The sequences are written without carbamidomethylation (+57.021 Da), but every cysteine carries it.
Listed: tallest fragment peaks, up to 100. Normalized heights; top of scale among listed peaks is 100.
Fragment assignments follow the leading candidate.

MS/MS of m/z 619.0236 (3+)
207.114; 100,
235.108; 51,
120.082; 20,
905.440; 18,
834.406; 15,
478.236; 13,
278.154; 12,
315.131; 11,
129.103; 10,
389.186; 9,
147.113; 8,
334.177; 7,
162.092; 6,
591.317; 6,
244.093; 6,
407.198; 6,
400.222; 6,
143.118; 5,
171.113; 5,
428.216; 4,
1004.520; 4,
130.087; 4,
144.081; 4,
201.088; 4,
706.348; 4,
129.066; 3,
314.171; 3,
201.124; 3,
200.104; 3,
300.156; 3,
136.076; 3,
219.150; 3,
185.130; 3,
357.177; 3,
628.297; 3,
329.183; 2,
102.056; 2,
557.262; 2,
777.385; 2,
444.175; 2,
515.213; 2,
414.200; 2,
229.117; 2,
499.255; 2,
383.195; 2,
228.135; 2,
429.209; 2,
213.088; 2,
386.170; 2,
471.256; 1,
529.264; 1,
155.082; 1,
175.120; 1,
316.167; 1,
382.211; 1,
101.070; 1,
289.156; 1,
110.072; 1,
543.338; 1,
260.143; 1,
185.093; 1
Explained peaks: 175.120 y1; 316.167 y5(2+); 428.216 y7-18(2+); 101.070 immonium Q; 102.056 immonium E
Shortlist:
1. LKTTGVVILGQNEVMPR, about even, 60%
2. something unlisted, about even, 40%
Looks chimeric with: SFVAGADIAEMK (2+, m/z 619.81): 147.113 y1; 235.108 b2; 278.154 y2; 334.177 b3; 407.198 y3; 478.236 y4; 591.317 y5; 706.348 y6; 777.385 y7; 834.406 y8; 905.440 y9

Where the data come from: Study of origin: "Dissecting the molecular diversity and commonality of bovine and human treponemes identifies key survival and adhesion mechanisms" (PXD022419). Sample conditions: material: cell pellet. Digestion was done with trypsin. The peptides were measured on Q Exactive.